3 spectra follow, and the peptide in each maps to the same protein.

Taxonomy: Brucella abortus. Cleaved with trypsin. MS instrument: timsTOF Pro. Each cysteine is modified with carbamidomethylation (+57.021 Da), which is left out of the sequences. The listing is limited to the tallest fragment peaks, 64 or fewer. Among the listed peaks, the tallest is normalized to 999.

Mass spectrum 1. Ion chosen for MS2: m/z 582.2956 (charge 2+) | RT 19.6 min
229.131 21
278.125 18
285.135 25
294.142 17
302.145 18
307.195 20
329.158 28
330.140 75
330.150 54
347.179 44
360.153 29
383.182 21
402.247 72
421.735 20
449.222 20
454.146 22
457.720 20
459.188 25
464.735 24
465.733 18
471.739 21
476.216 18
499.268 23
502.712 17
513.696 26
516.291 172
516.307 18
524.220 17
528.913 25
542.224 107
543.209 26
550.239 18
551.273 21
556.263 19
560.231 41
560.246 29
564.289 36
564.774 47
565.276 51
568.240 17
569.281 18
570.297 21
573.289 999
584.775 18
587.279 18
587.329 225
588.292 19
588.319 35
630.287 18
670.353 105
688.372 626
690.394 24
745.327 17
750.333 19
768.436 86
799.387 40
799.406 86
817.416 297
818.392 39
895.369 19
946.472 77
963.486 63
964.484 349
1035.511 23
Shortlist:
1. QAFETANNLR | almost certain
Fragment annotation: {"parent-H2O++": 573.289, "y6": 688.372, "y8": 964.484, "y7": 817.416, "y5": 587.329, "y4": 516.291, "y6-H2O": 670.353, "y7-H2O": 799.406, "y8-H2O": 946.472, "b3-NH3": 330.140, "y3": 402.247, "b5-NH3": 560.231, "b3-H2O": 329.158, "b4-NH3": 459.188, "y9": 1035.511, "y4-NH3": 499.268, "y5-NH3": 570.297, "b4": 476.216, "b6-H2O": 630.287, "b7-NH3": 745.327}

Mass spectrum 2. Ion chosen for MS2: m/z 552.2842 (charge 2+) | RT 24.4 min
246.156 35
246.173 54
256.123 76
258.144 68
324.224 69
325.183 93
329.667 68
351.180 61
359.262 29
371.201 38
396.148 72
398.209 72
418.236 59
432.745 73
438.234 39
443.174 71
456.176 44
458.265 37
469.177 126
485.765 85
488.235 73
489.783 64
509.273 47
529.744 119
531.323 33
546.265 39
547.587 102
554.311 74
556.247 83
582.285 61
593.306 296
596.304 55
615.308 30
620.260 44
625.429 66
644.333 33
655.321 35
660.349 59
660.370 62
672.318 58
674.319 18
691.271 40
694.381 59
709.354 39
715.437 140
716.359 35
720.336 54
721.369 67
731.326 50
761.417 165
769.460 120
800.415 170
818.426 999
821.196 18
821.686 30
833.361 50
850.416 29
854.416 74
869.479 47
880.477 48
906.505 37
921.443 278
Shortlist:
1. DGIGTEGDLVK | almost certain
Fragment annotation: {"y8": 818.426, "y8-H2O": 800.415, "y7": 761.417, "y10-H2O++": 485.765, "a3": 258.144, "y6": 660.349, "y5": 531.323, "y3": 359.262}

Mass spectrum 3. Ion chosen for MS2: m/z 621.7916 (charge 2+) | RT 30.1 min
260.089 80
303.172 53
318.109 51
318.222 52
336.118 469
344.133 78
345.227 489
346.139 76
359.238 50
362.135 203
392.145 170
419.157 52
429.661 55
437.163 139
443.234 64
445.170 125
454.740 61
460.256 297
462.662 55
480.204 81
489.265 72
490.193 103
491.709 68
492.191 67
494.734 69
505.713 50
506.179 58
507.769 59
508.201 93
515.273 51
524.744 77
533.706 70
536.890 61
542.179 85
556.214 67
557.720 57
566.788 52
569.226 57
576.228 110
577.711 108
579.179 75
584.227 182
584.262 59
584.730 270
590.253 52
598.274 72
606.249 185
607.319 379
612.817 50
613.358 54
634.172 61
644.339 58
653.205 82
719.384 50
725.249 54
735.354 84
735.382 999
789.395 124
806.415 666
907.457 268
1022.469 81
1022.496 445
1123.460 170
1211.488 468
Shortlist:
1. GYDTAQFDLGR | almost certain
Fragment annotation: {"y6": 735.382, "y7": 806.415, "y3": 345.227, "b3": 336.118, "y9": 1022.496, "y5": 607.319, "y4": 460.256, "y8": 907.457, "b4": 437.163, "y7-NH3": 789.395, "b5-H2O": 490.193, "b5": 508.201, "b4-H2O": 419.157, "b3-H2O": 318.109}

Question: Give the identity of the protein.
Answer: Sel1 repeat family protein (BruAb1_1693, Q57BH2).

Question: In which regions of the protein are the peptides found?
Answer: GYDTAQFDLGR (259-269), DGIGTEGDLVK (309-319), QAFETANNLR (351-360).

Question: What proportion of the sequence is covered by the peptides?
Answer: The covered part amounts to 32 of 362 residues (9%).